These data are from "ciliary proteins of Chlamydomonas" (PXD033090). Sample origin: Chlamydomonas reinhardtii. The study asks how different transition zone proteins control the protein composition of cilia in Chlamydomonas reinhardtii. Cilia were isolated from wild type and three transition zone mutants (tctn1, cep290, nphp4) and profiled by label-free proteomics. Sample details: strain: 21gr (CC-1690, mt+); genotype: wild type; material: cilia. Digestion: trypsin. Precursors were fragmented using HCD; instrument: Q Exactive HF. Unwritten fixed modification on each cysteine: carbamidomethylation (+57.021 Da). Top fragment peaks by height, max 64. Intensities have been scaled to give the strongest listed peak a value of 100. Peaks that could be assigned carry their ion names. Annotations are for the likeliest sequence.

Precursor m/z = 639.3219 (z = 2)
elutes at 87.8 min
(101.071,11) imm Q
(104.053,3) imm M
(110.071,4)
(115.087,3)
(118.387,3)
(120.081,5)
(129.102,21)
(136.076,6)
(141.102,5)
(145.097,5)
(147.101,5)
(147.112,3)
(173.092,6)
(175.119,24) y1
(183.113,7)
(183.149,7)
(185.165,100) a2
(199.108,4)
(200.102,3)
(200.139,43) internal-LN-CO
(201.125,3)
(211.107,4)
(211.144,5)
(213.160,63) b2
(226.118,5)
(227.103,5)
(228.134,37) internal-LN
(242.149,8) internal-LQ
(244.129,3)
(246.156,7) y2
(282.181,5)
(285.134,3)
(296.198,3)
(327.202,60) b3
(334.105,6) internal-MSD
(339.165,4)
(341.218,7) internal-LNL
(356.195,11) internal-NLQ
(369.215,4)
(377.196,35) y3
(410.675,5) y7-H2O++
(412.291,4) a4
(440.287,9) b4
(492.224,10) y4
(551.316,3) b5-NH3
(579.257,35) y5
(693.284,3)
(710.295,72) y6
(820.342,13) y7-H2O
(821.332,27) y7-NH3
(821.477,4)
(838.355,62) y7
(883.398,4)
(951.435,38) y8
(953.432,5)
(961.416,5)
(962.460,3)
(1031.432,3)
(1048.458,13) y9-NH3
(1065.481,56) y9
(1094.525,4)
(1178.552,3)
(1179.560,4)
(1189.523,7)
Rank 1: VLNLQMSDMAR
Probability correct: 0.99
Modifications: none | Precursor error: +1.9 ppm | Bonds covered: 9 of 10 | Species: Chlamydomonas reinhardtii | Order not fixed by the main ion series: V1-L2